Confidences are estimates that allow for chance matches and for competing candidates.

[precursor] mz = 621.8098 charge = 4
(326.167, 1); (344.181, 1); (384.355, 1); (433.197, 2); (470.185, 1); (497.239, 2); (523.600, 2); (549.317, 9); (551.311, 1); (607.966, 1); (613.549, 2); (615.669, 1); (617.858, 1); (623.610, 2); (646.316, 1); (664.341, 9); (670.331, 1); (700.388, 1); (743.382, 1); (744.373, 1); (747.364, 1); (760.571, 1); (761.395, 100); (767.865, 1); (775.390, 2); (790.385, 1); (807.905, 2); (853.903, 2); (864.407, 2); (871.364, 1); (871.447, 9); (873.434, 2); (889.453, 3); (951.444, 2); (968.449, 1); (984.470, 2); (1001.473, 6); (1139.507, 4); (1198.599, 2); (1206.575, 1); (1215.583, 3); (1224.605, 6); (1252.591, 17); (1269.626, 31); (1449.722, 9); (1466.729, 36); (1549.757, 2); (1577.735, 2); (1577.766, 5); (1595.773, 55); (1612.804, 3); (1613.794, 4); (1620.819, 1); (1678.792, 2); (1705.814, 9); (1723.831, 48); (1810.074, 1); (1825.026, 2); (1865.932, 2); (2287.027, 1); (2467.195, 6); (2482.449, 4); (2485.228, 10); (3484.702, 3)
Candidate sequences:
1. KQC[Carbamidomethyl]YFHQFLK[hydroxyisobutyryl]EQPDLNFR | low
Precursor neutral mass: 2483.210 Da
What each peak is:
(326.167, 1) <n/a>; (344.181, 1) <internal K[hydroxyisobutyryl]E>; (384.355, 1) <n/a>; (433.197, 2) <n/a>; (470.185, 1) <internal EQPD>; (497.239, 2) <n/a>; (523.600, 2) <n/a>; (549.317, 9) <y4>; (551.311, 1) <n/a>; (607.966, 1) <n/a>; (613.549, 2) <n/a>; (615.669, 1) <n/a>; (617.858, 1) <n/a>; (623.610, 2) <n/a>; (646.316, 1) <n/a>; (664.341, 9) <y5>; (670.331, 1) <n/a>; (700.388, 1) <n/a>; (743.382, 1) <y6-18>; (744.373, 1) <y6-17>; (747.364, 1) <n/a>; (760.571, 1) <n/a>; (761.395, 100) <y6>; (767.865, 1) <n/a>; (775.390, 2) <n/a>; (790.385, 1) <n/a>; (807.905, 2) <n/a>; (853.903, 2) <b12-17^2>; (864.407, 2) <n/a>; (871.364, 1) <n/a>; (871.447, 9) <y7-18>; (873.434, 2) <n/a>; (889.453, 3) <y7>; (951.444, 2) <n/a>; (968.449, 1) <b14^2>; (984.470, 2) <n/a>; (1001.473, 6) <y8-17>; (1139.507, 4) <b8>; (1198.599, 2) <n/a>; (1206.575, 1) <n/a>; (1215.583, 3) <y9-17>; (1224.605, 6) <a9>; (1252.591, 17) <b9>; (1269.626, 31) <n/a>; (1449.722, 9) <n/a>; (1466.729, 36) <b10>; (1549.757, 2) <n/a>; (1577.735, 2) <n/a>; (1577.766, 5) <b11-18>; (1595.773, 55) <b11>; (1612.804, 3) <n/a>; (1613.794, 4) <n/a>; (1620.819, 1) <y12>; (1678.792, 2) <n/a>; (1705.814, 9) <b12-18>; (1723.831, 48) <b12>; (1810.074, 1) <n/a>; (1825.026, 2) <n/a>; (1865.932, 2) <n/a>; (2287.027, 1) <n/a>; (2467.195, 6) <n/a>; (2482.449, 4) <n/a>; (2485.228, 10) <n/a>; (3484.702, 3) <n/a>

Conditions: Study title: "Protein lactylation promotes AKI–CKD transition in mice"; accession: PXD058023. The sample is from Mus musculus. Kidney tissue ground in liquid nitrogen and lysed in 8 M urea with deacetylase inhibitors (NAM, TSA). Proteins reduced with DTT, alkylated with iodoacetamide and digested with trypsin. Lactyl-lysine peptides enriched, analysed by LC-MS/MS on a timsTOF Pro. Conditions of this sample: material: kidney. Cleavage enzyme: trypsin. Instrument of acquisition: timsTOF Pro. Processing: isotope clusters collapsed and converted to charge 1; other peaks left as measured.